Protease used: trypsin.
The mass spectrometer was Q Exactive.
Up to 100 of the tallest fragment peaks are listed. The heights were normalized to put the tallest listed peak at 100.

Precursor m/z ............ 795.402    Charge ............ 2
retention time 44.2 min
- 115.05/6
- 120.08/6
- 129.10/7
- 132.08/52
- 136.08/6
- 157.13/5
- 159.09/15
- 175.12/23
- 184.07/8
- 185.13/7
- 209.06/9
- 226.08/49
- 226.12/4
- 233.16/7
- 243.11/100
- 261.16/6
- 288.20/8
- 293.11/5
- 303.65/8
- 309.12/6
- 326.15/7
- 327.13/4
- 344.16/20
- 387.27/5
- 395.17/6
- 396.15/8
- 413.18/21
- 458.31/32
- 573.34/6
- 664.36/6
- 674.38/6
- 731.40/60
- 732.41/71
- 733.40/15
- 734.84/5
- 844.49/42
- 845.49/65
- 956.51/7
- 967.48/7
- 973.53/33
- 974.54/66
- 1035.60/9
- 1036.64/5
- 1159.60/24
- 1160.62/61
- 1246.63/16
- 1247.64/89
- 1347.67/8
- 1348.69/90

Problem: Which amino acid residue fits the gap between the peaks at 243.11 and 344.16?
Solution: Here the gap is 101.05, a match for threonine (T) with its residue mass of 101.05.

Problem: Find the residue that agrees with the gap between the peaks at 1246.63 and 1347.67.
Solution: The gap amounts to 101.04; the matching residue is threonine (T) at residue mass 101.05.

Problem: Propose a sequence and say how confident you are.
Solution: NQTSWELGTDAVIR (prob. 99%)

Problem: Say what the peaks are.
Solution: 243.11 is b(2), 731.40 is y(7), 226.08 is b(2)-17, 844.49 is y(8), 973.53 is y(9), 458.31 is y(4), 1159.60 is y(10), 175.12 is y(1), 413.18 is b(4)-18, 344.16 is b(3), 1246.63 is y(11), 159.09 is imm. W, 1347.67 is y(12), 288.20 is y(2), 326.15 is b(3)-18, 956.51 is y(9)-17, 573.34 is y(5), 674.38 is y(6), 387.27 is y(3), 327.13 is b(3)-17

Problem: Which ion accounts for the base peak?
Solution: The signal at m/z 243.11 is annotated b(2): the first 2 residues (NQ), charge 1+.

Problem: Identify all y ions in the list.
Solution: y1, y2, y3, y4, y5, y6, y7, y8, y9, y10, y11 and y12.

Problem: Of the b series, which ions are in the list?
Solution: b2 and b3.